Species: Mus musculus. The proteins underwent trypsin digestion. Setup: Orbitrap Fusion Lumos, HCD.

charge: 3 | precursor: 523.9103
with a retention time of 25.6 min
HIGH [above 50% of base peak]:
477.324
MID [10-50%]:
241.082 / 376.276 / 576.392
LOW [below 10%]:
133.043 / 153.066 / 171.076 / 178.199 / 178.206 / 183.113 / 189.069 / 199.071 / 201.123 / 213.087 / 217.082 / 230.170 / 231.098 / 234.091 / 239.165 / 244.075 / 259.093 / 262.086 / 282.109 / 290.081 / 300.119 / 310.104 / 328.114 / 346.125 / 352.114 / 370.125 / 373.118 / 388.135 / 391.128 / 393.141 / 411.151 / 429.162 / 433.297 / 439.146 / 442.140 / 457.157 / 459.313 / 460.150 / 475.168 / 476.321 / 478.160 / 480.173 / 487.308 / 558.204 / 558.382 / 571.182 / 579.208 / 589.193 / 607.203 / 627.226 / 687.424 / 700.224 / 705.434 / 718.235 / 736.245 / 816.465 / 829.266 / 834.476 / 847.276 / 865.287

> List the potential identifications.
C[+57.0215]TESEEEEVTK[+229.1629]
Match probability: 0.99

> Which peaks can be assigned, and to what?
y2+ = 477.32, y1+ = 376.28, y3+ = 576.39, int EE-H2O = 241.08, b3-H2O+ = 373.12, b3+ = 391.13, cleaved tag = 230.17, int EE = 259.09, y4+ = 705.43, b5-H2O+ = 589.19, b2+ = 262.09, b4-H2O+ = 460.15, b2-H2O+ = 244.08, a2+ = 234.09, b6+ = 736.25, b4+ = 478.16, y4-H2O+ = 687.42, b6-H2O+ = 718.24, int ESE = 346.13, a1+ = 133.04, int TE = 231.10, b5+ = 607.20, int ESE-H2O = 328.11, b7+ = 865.29, int ES = 217.08, int VT = 201.12, y3-H2O+ = 558.38, int EEE-H2O = 370.13, int EEE = 388.14, y2-H2O+ = 459.31, y2++ = 239.17, int VT-H2O = 183.11, int ESEE = 475.17, b7-H2O+ = 847.28, int ES-H2O = 199.07, int TE-H2O = 213.09, y5+ = 834.48, a5+ = 579.21, y5-H2O+ = 816.47

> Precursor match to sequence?
The calculated m/z equals 523.9099; accordingly, the error equals +0.8 ppm.